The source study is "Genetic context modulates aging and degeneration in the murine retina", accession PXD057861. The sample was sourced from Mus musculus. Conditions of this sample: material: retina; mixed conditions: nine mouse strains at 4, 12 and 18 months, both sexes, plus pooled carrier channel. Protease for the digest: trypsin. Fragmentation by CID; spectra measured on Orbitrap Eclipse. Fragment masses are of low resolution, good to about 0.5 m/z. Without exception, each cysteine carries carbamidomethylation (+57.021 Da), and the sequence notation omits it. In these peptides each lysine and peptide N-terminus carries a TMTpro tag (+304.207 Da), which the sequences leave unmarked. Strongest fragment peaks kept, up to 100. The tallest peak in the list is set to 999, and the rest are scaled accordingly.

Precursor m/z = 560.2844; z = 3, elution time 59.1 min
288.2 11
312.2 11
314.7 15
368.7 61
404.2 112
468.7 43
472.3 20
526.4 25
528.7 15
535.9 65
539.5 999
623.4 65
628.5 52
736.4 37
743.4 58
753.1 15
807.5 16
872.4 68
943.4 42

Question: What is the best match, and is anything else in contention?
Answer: SCALAEDPQDLR [very high]

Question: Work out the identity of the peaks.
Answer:
288.2  y2
368.7  b4(2+)
404.2  b5(2+)
468.7  b6(2+)
472.3  y8(2+)
526.4  b7(2+)
623.4  b3
628.5  y5
736.4  b4
743.4  y6
807.5  b5
872.4  y7
943.4  y8